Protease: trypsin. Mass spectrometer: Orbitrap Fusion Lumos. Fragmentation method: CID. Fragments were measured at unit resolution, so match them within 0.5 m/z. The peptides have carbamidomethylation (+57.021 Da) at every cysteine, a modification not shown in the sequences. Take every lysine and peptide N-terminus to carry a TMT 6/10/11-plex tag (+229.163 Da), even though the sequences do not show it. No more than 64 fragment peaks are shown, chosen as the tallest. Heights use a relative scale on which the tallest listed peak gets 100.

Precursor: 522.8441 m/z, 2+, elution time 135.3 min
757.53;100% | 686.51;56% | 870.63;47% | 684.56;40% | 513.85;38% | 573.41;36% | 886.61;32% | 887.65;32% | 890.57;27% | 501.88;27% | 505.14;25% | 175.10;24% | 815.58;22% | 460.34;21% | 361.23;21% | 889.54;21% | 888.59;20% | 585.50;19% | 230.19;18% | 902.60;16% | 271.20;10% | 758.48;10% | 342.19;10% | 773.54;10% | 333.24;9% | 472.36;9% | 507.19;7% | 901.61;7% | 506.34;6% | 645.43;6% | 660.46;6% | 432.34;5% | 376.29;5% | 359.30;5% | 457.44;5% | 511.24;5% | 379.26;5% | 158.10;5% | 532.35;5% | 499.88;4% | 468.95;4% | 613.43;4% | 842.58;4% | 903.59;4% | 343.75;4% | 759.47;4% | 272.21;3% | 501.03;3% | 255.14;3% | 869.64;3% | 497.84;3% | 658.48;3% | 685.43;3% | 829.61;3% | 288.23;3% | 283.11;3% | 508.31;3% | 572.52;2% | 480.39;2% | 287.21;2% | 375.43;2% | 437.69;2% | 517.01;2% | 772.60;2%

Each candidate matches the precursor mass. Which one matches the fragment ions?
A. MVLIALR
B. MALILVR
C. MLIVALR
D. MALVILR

Answer: A
The b and y ion matches total 12 for A, 8 for B, 8 for C and 9 for D.

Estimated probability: 0.99
Assigned peaks:
y1	175.10
y2	288.23
y3	359.30
y4	472.36
y5	585.50
y6	684.56
b1	361.23
b2	460.34
b3	573.41
b4	686.51
b5	757.53
b6	870.63
y1-NH3	158.10
y2-NH3	271.20
y3-NH3	342.19
a1	333.24
a2	432.34
a4	658.48
a6	842.58
precursor-H2O²⁺	513.85
y6+i	685.43
b5+i	758.48